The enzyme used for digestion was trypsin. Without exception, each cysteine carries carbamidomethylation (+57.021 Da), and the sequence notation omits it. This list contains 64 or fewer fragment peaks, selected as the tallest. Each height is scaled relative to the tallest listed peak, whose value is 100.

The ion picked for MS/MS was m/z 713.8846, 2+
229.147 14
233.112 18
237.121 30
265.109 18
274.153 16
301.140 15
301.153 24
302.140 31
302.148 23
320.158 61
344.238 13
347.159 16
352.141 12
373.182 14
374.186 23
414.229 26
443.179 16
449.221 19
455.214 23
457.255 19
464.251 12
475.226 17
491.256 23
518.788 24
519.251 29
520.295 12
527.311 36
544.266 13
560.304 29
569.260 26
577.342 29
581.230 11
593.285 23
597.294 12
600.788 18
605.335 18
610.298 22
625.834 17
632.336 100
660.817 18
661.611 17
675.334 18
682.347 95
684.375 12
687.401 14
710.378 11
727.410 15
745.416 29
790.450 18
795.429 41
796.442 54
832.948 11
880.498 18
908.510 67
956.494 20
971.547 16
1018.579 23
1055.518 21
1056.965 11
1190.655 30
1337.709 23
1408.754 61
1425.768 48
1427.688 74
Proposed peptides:
#1 AFTAQIIINHVEA 99%
Precursor mass error: -4.9 ppm; Matched intensity: 38%; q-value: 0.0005; Neutral mass: 1425.755 Da; Peptide ends: one end was not made by the enzyme
Ions assigned: 569.26 [y5] | 682.35 [y6] | 795.43 [y7] | 908.51 [y8] | 518.79 [y9²⁺] | 320.16 [b3] | 519.25 [b5] | 632.34 [b6] | 745.42 [b7] | 1337.71 [b12] | 302.15 [b3-H2O] | 373.18 [b4-H2O] | 727.41 [b7-H2O] | 1190.66 [b11-H2O] | 491.26 [a5] | 414.23 [internal TAQI]